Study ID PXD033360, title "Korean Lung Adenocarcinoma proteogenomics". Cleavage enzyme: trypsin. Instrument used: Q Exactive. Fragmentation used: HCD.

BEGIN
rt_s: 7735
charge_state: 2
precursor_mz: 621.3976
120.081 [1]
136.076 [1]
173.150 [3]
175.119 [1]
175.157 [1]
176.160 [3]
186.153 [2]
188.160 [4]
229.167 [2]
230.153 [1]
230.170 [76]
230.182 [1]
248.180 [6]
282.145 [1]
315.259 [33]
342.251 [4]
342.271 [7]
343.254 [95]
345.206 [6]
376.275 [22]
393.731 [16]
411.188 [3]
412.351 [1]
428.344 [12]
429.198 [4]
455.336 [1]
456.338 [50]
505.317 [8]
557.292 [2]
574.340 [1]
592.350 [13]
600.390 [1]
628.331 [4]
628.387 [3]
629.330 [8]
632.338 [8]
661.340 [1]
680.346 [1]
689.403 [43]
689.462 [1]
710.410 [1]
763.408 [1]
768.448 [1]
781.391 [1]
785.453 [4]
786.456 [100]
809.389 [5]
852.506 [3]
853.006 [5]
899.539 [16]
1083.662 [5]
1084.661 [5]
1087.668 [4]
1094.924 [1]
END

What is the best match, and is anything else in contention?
{"(tmt)-LLPPSEK(tmt)": "99%"}

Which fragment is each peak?
230.170 → intact tag
282.145 → int PPS
315.259 → a1
343.254 → b1
345.206 → y4^2
376.275 → y1
393.731 → y5^2
411.188 → int PPSE
428.344 → a2
456.338 → b2
505.317 → y2
574.340 → y3-H2O
592.350 → y3
689.403 → y4
768.448 → y5-H2O
786.456 → y5
899.539 → y6

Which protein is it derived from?
Heterogeneous nuclear ribonucleoprotein U-like protein 2 (HNRNPUL2, Q1KMD3), residues 632 to 638.

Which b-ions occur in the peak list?
b1 and b2.